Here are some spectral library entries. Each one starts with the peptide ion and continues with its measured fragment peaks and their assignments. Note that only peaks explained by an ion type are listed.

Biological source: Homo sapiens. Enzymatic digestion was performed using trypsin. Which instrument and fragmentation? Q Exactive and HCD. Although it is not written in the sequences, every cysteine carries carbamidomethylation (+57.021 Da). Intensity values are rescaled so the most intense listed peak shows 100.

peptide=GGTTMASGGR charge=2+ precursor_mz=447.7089
peak 104.053 5.0 imm. M; peak 112.087 2.4 imm. R-NH3; peak 115.050 3.2 b2; peak 141.065 2.1 internal GT-H2O; peak 158.092 5.3 y1-NH3; peak 159.076 2.8 internal GT; peak 175.107 3.1 internal TT-CO; peak 175.119 6.5 y1; peak 185.092 14.6 internal TT-H2O; peak 188.103 2.7 a3;
peak 198.087 11.7 b3-H2O; peak 203.102 3.4 internal TT; peak 205.101 9.2 internal TM-CO; peak 215.085 3.1 internal TM-H2O; peak 215.113 3.9 y2-NH3; peak 216.098 10.2 b3; peak 232.140 1.1 y2; peak 233.096 5.1 internal TM; peak 272.136 6.7 y3-NH3; peak 273.119 2.9 internal ASGG;
peak 281.124 14.6 y6-NH3(2+); peak 289.162 12.5 y3; peak 289.640 1.9 y6(2+); peak 299.135 20.2 b4-H2O; peak 317.145 2.0 b4; peak 331.157 1.8 y7-H2O(2+); peak 359.168 5.8 y4-NH3; peak 376.194 50.7 y4; peak 381.681 5.2 y8-H2O(2+); peak 410.191 3.3 y9-H2O(2+);
peak 429.219 6.2 y5-H2O; peak 430.177 3.4 b5-H2O; peak 560.260 2.5 y6-H2O; peak 561.245 1.0 y6-NH3; peak 578.270 100.0 y6; peak 661.309 4.5 y7-H2O; peak 679.318 45.4 y7; peak 780.364 2.2 y8
Posterior probability: 0.99

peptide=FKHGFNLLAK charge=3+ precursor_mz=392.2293
peak 101.108 3.2 imm. K; peak 110.071 17.8 imm. H; peak 120.081 66.2 imm. F; peak 129.102 100.0 y1-H2O; peak 130.086 38.3 y1-NH3; peak 147.113 88.8 y1; peak 200.139 22.6 y2-H2O; peak 201.123 1.8 y2-NH3; peak 218.150 24.4 y2; peak 331.234 14.8 y3;
peak 341.218 3.3 internal NLL; peak 357.672 5.1 b6-NH3(2+); peak 414.214 4.7 b7-NH3(2+); peak 422.727 4.5 b7(2+); peak 444.319 6.2 y4; peak 450.258 6.9 y8(2+); peak 456.199 4.8 internal HGFN; peak 470.250 3.2 b4; peak 558.362 3.5 y5; peak 617.319 6.0 b5;
peak 714.336 5.4 b6-NH3; peak 731.361 4.9 b6; peak 762.453 1.7 y7; peak 844.445 5.0 b7
Posterior probability: 0.99